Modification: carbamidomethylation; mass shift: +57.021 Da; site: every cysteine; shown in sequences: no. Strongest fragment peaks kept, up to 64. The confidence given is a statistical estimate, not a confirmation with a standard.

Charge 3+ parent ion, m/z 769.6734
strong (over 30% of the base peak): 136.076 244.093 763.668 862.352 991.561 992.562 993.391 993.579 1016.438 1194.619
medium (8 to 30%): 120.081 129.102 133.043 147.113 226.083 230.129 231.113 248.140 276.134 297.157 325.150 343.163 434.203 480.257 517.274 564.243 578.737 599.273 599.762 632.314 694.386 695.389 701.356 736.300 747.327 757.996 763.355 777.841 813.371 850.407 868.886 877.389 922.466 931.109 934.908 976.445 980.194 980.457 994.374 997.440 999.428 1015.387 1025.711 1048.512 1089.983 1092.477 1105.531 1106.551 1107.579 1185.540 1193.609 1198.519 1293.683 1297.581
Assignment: no reliable match

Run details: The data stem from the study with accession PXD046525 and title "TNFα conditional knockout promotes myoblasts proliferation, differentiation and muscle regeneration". Organism of origin: Mus musculus. Sample conditions: material: primary myoblasts; genotype: floxed control (Tnf flox); time: 2 days differentiation; extract: cytoplasmic protein fraction. Digestion enzyme: trypsin. Peptides were fragmented with HCD and the spectra were recorded on Orbitrap Exploris 480.